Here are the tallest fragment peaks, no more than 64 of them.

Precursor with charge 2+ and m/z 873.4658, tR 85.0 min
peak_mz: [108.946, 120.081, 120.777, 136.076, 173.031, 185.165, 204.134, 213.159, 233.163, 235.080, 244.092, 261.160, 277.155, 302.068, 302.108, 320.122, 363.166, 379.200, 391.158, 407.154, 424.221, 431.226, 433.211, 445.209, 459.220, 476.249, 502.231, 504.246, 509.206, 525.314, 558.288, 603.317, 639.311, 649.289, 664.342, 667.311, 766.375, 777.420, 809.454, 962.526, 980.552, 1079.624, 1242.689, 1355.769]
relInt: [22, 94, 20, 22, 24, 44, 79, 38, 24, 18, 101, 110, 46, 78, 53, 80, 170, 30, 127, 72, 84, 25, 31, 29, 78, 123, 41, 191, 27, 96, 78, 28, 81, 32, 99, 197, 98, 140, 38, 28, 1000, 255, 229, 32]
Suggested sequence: AGDFLYVPSGTIHAIGK
Reliability: probable
Could also be: none close
Theoretical neutral mass: 1744.9148 Da | Bonds covered: 7 of 16 | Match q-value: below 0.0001 | Species: Liquorilactobacillus hordei | Neutral mass: 1744.917 Da | Residues the ladder does not order: A1-D3, P8-I12, H13-I15, G16-K17
Fragment assignments:
y(10)	980.552
y(11)	1079.624
y(12)	1242.689
b(6)	667.311
b(5)	504.246
a(4)	363.166
b(4)	391.158
a(5)	476.249
int(FL)	261.160
b(3)	244.092
b(7)	766.375
y(5)	525.314
imm F	120.081
int(FLY)	424.221
a(6)	639.311
int(GDF)	320.122
y(2)	204.134
int(LY)	277.155
b(6)-H2O	649.289
y(13)	1355.769
int(GDFL)	433.211
int(FL-CO)	233.163
imm Y	136.076

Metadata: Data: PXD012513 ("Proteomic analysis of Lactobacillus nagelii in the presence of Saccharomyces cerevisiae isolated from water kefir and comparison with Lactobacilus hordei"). Sample details: organism: Liquorilactobacillus hordei; strain: TMW 1.1822; material: whole culture cells; treatment: none (single culture); time: 10 hour; medium: water kefir medium. The digest was prepared with trypsin. Run on Q Exactive HF, fragmented with HCD.